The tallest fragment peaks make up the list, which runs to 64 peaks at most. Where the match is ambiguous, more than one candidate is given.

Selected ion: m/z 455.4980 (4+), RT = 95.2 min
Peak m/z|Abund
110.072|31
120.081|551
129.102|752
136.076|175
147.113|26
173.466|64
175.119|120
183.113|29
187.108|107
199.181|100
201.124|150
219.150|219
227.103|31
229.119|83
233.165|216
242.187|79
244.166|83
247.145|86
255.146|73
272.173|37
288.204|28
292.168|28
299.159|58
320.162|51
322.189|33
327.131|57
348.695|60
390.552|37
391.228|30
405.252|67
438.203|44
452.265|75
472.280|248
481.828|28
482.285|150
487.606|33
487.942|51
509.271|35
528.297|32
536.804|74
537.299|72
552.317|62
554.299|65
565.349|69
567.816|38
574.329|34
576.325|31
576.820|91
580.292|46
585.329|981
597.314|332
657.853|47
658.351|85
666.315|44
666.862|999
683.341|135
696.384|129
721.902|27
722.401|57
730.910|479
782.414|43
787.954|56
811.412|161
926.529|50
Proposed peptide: DIKPDNVLLDVN(deam)GHIR
ID confidence: almost certain, 99%
Modifications: deamidation on N12; Molecular formula: C79H131N23O26; Calculated mass: 1817.9636 Da; Bonds covered: 9 of 15; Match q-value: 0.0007; Organism: Homo sapiens; Observed mass: 1817.963 Da
Peak assignments:
597.314,y5+
811.412,y7+
201.124,a2+
482.285,y4+
683.341,b6+
696.384,y6+
175.119,y1+
229.119,b2+
348.695,y6++
299.159,y5++
580.292,y5-NH3+
666.315,b6-NH3+
782.414,b7+
110.072,immonium H
288.204,y2+

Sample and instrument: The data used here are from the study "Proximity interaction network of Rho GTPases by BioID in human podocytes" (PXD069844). The sample was taken from Homo sapiens. The sample: material: immortalized podocytes, streptavidin pulldown; treatment: BioID bait Cdc42; genotype: wild type. Proteolysis: trypsin. Acquisition instrument: Orbitrap Fusion.